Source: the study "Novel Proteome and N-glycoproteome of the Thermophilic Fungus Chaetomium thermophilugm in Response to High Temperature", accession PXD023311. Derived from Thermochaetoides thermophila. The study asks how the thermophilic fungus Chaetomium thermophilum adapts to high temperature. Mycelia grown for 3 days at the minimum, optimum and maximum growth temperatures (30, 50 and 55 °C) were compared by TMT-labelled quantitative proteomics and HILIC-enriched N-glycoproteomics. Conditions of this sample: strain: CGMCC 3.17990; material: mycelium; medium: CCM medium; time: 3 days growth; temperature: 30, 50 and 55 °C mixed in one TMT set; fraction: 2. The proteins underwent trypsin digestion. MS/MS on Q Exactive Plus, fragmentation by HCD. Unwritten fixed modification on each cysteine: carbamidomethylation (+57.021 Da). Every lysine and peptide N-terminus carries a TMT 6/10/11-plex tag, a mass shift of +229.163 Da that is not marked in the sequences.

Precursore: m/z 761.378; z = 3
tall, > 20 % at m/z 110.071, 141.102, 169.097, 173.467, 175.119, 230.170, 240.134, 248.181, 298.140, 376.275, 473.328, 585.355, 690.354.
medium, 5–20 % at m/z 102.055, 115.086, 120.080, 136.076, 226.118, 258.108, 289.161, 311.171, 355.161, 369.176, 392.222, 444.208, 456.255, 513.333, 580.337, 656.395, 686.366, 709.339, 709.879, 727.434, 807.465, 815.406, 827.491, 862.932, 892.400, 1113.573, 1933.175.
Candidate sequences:
  AAAAAAAQEEPVEEEAAPAEQ (confidence 90%)
Elemental formula: C93[13C]4H153N24[15N]O38
Calculated monoisotopic mass: 2281.0913 Da
Explained intensity: 23%
Bond coverage: 5 of 20
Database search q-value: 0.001
Organism: Chaetomium thermophilum
Order not shown by the fragments: A1-A5, Q8-E10, P11-A17, P18-Q21
Ions assigned: 444.208 y4, 585.355 b5, 656.395 b6, 727.434 b7, 1113.573 b10, 258.108 y2-H2O, 102.055 E immonium, 230.170 whole tag